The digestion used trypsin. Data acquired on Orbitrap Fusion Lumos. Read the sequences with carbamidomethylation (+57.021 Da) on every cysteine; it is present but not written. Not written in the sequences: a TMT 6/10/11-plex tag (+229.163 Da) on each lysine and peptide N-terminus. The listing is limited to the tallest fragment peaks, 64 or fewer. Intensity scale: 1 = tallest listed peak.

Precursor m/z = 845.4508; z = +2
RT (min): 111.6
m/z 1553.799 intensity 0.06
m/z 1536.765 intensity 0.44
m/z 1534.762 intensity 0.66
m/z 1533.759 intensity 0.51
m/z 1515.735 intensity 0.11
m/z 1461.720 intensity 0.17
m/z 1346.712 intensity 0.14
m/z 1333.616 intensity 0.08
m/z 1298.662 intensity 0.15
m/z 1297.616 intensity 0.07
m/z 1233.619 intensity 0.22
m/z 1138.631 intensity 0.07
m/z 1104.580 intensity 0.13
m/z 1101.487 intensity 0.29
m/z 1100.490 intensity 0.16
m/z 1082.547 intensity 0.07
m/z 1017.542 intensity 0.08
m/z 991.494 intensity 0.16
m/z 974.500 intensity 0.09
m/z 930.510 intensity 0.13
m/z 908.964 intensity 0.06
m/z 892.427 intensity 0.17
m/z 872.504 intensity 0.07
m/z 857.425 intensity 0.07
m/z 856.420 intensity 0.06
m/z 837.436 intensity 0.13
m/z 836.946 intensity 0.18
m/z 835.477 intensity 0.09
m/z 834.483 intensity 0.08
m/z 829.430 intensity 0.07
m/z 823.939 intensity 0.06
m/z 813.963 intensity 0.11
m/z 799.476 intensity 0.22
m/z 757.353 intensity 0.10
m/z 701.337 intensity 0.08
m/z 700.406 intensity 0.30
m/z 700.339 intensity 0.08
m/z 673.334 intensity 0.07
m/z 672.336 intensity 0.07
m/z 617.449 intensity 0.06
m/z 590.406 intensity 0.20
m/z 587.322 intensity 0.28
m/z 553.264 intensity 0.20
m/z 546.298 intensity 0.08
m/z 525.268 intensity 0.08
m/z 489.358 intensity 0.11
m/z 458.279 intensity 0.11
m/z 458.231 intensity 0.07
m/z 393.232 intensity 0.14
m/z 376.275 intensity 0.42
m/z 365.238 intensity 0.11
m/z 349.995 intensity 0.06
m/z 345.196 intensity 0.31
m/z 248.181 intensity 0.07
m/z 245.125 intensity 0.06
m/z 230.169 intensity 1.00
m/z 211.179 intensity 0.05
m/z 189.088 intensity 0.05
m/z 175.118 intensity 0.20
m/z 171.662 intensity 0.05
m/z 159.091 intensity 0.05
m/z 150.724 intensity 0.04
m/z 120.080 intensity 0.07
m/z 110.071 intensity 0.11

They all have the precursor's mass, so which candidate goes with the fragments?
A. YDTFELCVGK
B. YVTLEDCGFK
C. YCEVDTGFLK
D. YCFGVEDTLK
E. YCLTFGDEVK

(D)
Matched b and y ion counts: 2 for A, 3 for B, 4 for C, 9 for D and 3 for E.

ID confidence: 0.99
Assigned peaks:
376.275: y1
489.358: y2
590.406: y3
834.483: y5
393.232: b1
553.264: b2
757.353: b4
856.420: b5
1100.490: b7
365.238: a1
525.268: a2
672.336: a3
120.080: immonium F
230.169: whole tag